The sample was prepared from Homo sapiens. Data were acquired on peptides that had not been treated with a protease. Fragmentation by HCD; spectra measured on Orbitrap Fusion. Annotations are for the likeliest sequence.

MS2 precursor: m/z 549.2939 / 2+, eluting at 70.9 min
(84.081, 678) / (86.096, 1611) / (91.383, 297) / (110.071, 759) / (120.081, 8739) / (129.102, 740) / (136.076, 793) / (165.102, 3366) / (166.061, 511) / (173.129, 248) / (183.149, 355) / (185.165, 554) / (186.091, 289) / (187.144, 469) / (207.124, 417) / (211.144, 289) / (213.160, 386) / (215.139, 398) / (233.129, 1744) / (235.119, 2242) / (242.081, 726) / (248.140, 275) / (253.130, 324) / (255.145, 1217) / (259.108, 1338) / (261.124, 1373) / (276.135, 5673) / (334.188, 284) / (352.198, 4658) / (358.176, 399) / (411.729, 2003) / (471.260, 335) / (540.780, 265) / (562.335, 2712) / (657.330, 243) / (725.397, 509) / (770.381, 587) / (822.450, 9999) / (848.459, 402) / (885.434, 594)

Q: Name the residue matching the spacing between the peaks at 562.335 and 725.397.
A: Spacing 163.062 -> tyrosine (Y), residue mass 163.063.

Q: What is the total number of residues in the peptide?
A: It has 9 residues.

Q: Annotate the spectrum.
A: 255.145 -> y2 +HV, 352.198 -> y3 +P, 562.335 -> y5 +PL, 725.397 -> y6 +Y, 822.450 -> y7 +P, 411.729 -> y7++, 276.135 -> b2 +FQ, 334.188 -> y3-H2O, 259.108 -> b2-NH3, 248.140 -> a2, 540.780 -> parent-NH3++, 183.149 -> internal PL-CO, 207.124 -> internal PH-CO, 211.144 -> internal PL, 233.129 -> internal PY-CO, 235.119 -> internal PH, 261.124 -> internal PY, 358.176 -> internal PYP, 471.260 -> internal PYPL, 86.096 -> immonium L/I, 110.071 -> immonium H, 120.081 -> immonium F, 136.076 -> immonium Y

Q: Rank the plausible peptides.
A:
  FQPYPLPHV (0.99)

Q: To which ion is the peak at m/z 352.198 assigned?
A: The peak at m/z 352.198 is assigned to y3, which represents the last 3 residues (PHV), charge 1+.